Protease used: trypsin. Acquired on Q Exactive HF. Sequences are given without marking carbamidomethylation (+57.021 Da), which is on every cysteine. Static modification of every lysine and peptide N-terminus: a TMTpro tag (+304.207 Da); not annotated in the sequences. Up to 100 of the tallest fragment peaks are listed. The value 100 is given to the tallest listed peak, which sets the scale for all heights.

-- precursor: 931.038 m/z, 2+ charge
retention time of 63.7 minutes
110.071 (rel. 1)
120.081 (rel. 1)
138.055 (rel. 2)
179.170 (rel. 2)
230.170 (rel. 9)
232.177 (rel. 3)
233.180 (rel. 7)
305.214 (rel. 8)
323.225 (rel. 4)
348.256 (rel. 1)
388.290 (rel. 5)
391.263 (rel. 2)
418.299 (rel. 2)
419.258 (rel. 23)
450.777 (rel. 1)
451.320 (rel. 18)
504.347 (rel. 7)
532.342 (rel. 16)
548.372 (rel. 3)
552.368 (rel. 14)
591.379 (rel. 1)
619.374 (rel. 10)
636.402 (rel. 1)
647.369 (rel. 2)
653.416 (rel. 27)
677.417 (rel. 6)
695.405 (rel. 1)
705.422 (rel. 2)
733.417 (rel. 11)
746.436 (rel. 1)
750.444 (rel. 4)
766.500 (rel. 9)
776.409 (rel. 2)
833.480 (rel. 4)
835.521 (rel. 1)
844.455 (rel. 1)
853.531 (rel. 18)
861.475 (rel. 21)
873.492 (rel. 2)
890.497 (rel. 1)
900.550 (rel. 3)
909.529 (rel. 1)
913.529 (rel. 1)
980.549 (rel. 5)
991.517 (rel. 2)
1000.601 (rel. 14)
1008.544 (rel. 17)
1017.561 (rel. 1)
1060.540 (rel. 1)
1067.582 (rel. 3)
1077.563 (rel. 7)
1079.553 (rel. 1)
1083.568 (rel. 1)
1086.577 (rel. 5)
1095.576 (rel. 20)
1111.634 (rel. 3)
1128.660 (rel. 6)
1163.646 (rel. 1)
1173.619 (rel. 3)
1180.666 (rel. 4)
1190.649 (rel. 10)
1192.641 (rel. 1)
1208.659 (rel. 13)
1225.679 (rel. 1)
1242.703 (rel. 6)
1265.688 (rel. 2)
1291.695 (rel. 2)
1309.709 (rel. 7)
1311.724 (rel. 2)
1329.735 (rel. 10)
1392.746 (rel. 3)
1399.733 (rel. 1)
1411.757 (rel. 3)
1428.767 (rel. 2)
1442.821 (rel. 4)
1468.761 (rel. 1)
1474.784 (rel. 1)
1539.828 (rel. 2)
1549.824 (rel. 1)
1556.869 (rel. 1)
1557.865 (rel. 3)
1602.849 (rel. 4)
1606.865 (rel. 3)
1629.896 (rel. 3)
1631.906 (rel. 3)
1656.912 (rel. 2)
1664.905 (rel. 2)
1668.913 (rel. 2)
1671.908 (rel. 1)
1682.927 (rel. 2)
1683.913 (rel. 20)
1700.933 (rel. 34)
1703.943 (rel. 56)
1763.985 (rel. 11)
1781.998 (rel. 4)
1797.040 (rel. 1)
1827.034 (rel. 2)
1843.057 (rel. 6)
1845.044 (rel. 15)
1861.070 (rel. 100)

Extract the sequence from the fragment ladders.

The precursor at m/z 931.038, charge 2+, has a neutral mass of 1860.061 Da.

Here is the y series, read from the C-terminus and starting from water plus a proton (19.018):
y1 451.320: +432.302 = K(+304.21)
y2 552.368: +101.048 = T
y3 653.416: +101.048 = T
y4 766.500: +113.084 = L/I
y5 853.531: +87.031 = S
y6 1000.601: +147.070 = F
y7 1128.660: +128.059 = Q
y8 1242.703: +114.043 = N
y9 1329.735: +87.032 = S
y10 1442.821: +113.086 = L/I
Final y -> MH+: 418.25 = N with the terminal +304.21

Start at 1.007 (a proton) and follow the b series from the N-terminus:
b1 419.258: +418.251 = N with the terminal +304.21
b2 532.342: +113.084 = L/I
b3 619.374: +87.032 = S
b4 733.417: +114.043 = N
b5 861.475: +128.058 = Q
b6 1008.544: +147.069 = F
b7 1095.576: +87.032 = S
b8 1208.659: +113.083 = L/I
b9 1309.709: +101.050 = T
End of the b ladder to MH+ - H2O: 533.35 = a gap that may be K(+304.21) + T (this step gives no order)

For the matched peptide, NISNQFSITTK, the calculated mass is 1860.060 Da. These steps cannot tell L from I.

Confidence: 99%
Matched peaks:
120.08 F immonium
305.21 tag ion
391.26 a1
419.26 b1
451.32 y1
504.35 a2
532.34 b2
552.37 y2
591.38 a3
619.37 b3
653.42 y3
705.42 a4
733.42 b4
766.50 y4
833.48 a5
835.52 y5-H2O
844.46 b5-NH3
853.53 y5
861.48 b5
980.55 a6
991.52 b6-NH3
1000.60 y6
1008.54 b6
1067.58 a7
1077.56 b7-H2O
1095.58 b7
1111.63 y7-NH3
1128.66 y7
1180.67 a8
1190.65 b8-H2O
1208.66 b8
1225.68 y8-NH3
1242.70 y8
1291.70 b9-H2O
1309.71 b9
1311.72 y9-H2O
1329.74 y9
1392.75 b10-H2O
1442.82 y10
1861.07 precursor